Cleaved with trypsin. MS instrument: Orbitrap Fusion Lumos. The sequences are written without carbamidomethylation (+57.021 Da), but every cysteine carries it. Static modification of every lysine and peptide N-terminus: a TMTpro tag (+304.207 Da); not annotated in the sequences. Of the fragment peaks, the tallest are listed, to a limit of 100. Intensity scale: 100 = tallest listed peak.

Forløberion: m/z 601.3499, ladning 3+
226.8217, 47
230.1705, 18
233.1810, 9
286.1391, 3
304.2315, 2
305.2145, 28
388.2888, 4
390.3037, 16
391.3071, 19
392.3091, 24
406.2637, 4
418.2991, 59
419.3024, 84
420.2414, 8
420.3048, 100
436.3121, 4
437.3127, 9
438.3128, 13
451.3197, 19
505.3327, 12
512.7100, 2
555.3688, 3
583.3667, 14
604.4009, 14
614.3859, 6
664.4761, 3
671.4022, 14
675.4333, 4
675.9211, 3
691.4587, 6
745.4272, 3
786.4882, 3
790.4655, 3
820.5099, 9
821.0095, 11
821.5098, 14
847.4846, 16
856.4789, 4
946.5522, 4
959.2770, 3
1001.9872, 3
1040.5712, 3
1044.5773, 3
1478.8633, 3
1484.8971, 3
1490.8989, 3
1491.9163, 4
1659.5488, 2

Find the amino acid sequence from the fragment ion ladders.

The precursor ion (m/z 601.3499, charge 3+) has a neutral mass of 1801.028 Da.

y ions, from the C-terminus, starting at water plus a proton (19.018):
y1 451.3197: +432.3019 = K(+304.21)
y2 614.3859: +163.0662 = Y
y3 671.4022: +57.0163 = G
y5 856.4789: +185.0767 = a gap that may be A + N, or G + Q (this step gives no order)
From the last y ion to the intact peptide (MH+): 945.56 = residues not identified by this step

Start at 1.007 (a proton) and follow the b series from the N-terminus:
b1 406.2637: +405.2564 = T with the terminal +304.21
b2 505.3327: +99.0690 = V
b3 604.4009: +99.0682 = V
b4 675.4333: +71.0324 = A
b5 790.4655: +115.0322 = D
b6 847.4846: +57.0191 = G
b7 946.5522: +99.0676 = V

So far the sequence reads TVVADGV[185.0767]GYK, with masses in place of the unread parts.

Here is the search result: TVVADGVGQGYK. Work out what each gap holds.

The gap of 185.0767 is GQ, calculated 185.080.
Peptide mass: 1801.023 Da (calculated).

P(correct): 99%
Explained peaks:
- whole tag, 305.21
- b1, 406.26
- y1, 451.32
- b2, 505.33
- b3, 604.40
- y2, 614.39
- y3, 671.40
- b4, 675.43
- b5, 790.47
- b6, 847.48
- y5, 856.48
- b7, 946.55